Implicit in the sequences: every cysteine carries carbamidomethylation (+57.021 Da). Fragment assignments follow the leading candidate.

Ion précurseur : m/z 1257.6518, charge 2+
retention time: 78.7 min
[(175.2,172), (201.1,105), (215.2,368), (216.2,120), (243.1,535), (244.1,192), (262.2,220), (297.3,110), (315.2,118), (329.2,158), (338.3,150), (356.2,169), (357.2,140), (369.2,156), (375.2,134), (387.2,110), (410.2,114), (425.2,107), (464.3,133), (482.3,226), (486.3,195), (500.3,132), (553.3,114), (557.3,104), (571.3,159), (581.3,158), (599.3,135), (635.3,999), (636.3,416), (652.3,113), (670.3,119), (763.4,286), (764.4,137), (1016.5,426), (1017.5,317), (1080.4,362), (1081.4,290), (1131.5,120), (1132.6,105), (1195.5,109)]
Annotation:
ion	m/z
y1 +R	175.2
y2 +S	262.2
y3 +L	375.2
y5 +PY	635.3
y6 +K	763.4
y10	1195.5
b2 +EL	243.1
b3 +L	356.2
b5 +SG	500.3
b6 +V	599.3
b7 +A	670.3
b3-H2O	338.3
b4-H2O	425.2
b5-H2O	482.3
b6-H2O	581.3
b7-H2O	652.3
a2	215.2
a6	571.3
y9 or y20²⁺	1080.4
y5 13C	636.3
y6 13C	764.4
Ranking:
1) ELLSGVATNSAYLDGLM(ox)KPYLSR: confident
Modified residues: oxidation on M17; Molecular formula: C111H180N28O36S; Monoisotopic mass: 2513.2836 Da; Bond coverage: 11 of 22; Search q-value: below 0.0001; Neutral mass: 2513.289 Da; Residues whose order the peaks leave open: E1-L2, S4-G5, T8-L13, D14-M17, P19-Y20

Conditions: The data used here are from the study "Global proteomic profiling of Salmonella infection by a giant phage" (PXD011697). Derived from Salmonella phage SPN3US. Peptides were produced with trypsin as the protease. Instrument = Orbitrap Fusion Lumos. The fragment scans are low resolution (about ±0.5 m/z).